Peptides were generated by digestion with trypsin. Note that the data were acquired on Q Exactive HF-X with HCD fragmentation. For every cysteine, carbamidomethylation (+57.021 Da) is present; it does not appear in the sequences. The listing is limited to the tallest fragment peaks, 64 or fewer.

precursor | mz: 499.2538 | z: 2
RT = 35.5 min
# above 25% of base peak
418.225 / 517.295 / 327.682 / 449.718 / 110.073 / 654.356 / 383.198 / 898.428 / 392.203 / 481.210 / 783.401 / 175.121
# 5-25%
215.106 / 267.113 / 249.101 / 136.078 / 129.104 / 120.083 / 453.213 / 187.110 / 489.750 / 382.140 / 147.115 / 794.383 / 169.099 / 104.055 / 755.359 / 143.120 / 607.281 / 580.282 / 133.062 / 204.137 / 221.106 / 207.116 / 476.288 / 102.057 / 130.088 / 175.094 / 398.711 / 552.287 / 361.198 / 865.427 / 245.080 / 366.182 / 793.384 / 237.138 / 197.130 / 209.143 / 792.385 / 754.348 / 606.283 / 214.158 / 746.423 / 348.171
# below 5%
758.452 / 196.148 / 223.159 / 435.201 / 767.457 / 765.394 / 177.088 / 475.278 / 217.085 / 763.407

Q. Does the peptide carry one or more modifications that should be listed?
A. Negative.

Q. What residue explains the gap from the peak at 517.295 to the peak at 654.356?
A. Delta = 137.061; match: histidine (H) (residue mass 137.059).

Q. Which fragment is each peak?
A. 175.121 y1, 418.225 y3, 517.295 y4, 654.356 y5, 327.682 y5++, 783.401 y6, 392.203 y6++, 898.428 y7, 449.718 y7++, 215.106 b2, 481.210 b4, 580.282 b5, 765.394 y6-H2O, 383.198 y6-H2O++, 187.110 a2, 453.213 a4, 552.287 a5, 209.143 int HV-CO, 217.085 int DE-CO, 237.138 int HV, 245.080 int DE, 249.101 int EH-H2O, 267.113 int EH, 348.171 int EHV-H2O, 366.182 int EHV, 382.140 int DEH, 102.057 imm. E, 110.073 imm. H

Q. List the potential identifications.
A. VDEHVGWR [confident]

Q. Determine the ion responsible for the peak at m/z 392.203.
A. The identity of the m/z 392.203 peak is y6++: the last 6 residues (EHVGWR), charge 2+.

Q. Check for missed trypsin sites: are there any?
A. Zero missed sites.

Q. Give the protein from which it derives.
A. Tyrosine decarboxylase (tdc, A0AAW9K3Z8, Carnobacterium maltaromaticum), residues 35 to 42.